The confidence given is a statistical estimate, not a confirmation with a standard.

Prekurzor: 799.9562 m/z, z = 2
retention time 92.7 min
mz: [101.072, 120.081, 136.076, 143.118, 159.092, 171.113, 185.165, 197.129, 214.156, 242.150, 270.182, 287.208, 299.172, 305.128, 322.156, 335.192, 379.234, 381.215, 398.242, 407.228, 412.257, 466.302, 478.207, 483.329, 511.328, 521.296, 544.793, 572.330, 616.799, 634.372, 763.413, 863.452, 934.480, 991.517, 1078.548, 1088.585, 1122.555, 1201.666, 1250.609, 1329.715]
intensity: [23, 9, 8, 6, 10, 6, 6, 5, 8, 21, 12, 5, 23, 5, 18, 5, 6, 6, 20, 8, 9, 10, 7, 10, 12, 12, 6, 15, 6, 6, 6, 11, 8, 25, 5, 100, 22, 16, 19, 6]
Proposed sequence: VGIQLPEVELSVSTK
Certainty: confident
Competing matches: -
Modified residues: none
Monoisotopic mass: 1597.8927 Da
Mass error: +3.2 ppm
Matched intensity: 65%
Backbone bonds with an ion: 8 of 14
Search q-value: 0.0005
Protein: Neuroblast differentiation-associated protein AHNAK (AHNAK, Q09666)
Protein positions: 5874-5888
Observed mass: 1597.898 Da
Residues the ladder does not order: V1-I3, E7-V8, S11-V12, S13-K15
Peak annotations:
335.192,y3+
521.296,y5+
634.372,y6+
763.413,y7+
991.517,y9+
1088.585,y10+
544.793,y10++
1201.666,y11+
1329.715,y12+
270.182,b3+
398.242,b4+
511.328,b5+
381.215,b4-NH3+
483.329,a5+
143.118,GI-CO internal
171.113,GI internal
214.156,IQ-CO internal
242.150,IQ internal
299.172,GIQ internal
412.257,GIQL internal
101.072,immonium Q

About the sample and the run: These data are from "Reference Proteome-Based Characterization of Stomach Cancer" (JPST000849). Derived from Homo sapiens. Experimental condition: strain: SNU-1; material: cells; health: stomach cancer; fraction: fraction 7. The protease here was trypsin. The mass spectrometer used was Q Exactive, with HCD as the fragmentation method.